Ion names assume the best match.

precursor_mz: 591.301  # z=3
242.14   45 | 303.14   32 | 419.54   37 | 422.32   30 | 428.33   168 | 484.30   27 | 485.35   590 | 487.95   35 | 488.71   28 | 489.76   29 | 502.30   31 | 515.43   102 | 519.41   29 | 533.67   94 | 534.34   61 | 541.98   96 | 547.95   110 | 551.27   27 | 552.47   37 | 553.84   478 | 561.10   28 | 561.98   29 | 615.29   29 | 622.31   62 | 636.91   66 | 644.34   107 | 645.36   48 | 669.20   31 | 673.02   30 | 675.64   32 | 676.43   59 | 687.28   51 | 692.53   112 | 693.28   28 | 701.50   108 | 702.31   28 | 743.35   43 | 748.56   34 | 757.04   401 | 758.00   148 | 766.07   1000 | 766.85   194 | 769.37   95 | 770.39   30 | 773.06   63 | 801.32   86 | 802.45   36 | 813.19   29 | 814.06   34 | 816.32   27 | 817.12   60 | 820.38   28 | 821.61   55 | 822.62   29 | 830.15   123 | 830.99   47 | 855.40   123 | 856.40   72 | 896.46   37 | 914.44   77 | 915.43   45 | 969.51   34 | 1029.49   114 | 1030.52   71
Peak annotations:
  422.32 y3
  551.27 y4
  622.31 y5
  769.37 y6
  1029.49 y8
  515.43 y8(2+)
  636.91 y10(2+)
  701.50 y11(2+)
  766.07 y12(2+)
  830.15 y13(2+)
  553.84 y13(3+)
  242.14 b2
  615.29 b5
  743.35 b6
  502.30 b8(2+)
  692.53 y11-H2O(2+)
  757.04 y12-H2O(2+)
  770.39 y6 M+1
  1030.52 y8 M+1
Best hit: IKEEDKPYFAEFQK (prob. 99%)
Modifications: none
Molecular formula: C83H122N18O25
Calculated mass: 1770.8829 Da
Bond coverage: 10 of 13
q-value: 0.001
Source protein: Lipoprotein (mhp378, Q600S6)
Taxon: Mesomycoplasma hyopneumoniae
Neutral mass: 1770.881 Da

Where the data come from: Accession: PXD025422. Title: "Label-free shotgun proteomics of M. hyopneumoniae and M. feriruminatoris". Species listed for the study: Mesomycoplasma hyopneumoniae 232 and Mycoplasma feriruminatoris. Whole-proteome label-free shotgun comparison of a slow-growing mycoplasma (M. hyopneumoniae) and a fast-growing one (M. feriruminatoris) to study proteome features linked to growth rate. Cells of each species were grown in their own medium, lysed with urea or SDS buffer, with two biological replicates per condition and species. Experimental condition: strain: 232; material: cells; medium: Hayflick medium without glucose with 0.5% sodium pyruvate; time: 48 h growth. The proteins underwent trypsin digestion. Setup: LTQ Orbitrap Velos, CID. Fragments were measured at unit resolution, so match them within 0.5 m/z.